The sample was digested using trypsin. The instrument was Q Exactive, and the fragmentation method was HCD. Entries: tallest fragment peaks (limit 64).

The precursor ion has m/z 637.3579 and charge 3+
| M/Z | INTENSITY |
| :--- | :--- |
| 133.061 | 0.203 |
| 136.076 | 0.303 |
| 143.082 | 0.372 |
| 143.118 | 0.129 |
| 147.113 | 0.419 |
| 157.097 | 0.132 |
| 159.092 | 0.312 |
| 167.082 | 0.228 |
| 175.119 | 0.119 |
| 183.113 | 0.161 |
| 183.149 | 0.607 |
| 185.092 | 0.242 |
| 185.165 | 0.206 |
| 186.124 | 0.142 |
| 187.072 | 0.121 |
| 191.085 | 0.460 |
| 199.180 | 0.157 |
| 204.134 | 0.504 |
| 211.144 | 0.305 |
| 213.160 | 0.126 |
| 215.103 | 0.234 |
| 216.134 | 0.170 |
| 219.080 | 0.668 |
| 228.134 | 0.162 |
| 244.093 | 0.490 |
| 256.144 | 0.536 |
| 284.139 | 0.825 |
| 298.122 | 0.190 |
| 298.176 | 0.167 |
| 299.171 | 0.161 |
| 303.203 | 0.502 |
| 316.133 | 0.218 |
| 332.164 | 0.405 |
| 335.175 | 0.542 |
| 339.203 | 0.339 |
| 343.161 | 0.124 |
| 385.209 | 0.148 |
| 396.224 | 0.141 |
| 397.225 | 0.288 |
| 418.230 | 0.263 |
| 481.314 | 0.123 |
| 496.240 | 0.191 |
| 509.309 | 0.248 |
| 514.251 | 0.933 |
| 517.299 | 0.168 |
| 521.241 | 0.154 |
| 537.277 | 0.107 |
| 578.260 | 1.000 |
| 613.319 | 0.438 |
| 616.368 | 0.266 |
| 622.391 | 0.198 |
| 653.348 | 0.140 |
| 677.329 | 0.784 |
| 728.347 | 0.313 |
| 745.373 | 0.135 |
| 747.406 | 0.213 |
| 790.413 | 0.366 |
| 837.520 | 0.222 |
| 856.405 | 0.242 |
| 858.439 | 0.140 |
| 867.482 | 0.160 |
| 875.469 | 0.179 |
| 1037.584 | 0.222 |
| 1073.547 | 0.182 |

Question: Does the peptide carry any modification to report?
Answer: None to report.

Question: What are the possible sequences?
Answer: SKPIQGLLPWLVGGEMGK, near certain

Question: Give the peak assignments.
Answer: y1 = 147.113, b3^2 = 157.097, W immonium = 159.092, y2-H2O = 186.124, y2 = 204.134, b2 = 216.134, internal GGE = 244.093, internal IQG = 299.171, y3 = 335.175, internal PIQ = 339.203, internal VGGE = 343.161, internal PIQG = 396.224, internal LPW = 397.225, internal PIQGL = 509.309, y5 = 521.241, y10^2 = 537.277, y6 = 578.260, internal PIQGLL = 622.391, y7 = 677.329, y8 = 790.413, b8 = 837.520, y10 = 1073.547

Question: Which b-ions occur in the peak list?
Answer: b2, b3 and b8.

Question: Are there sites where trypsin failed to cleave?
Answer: No.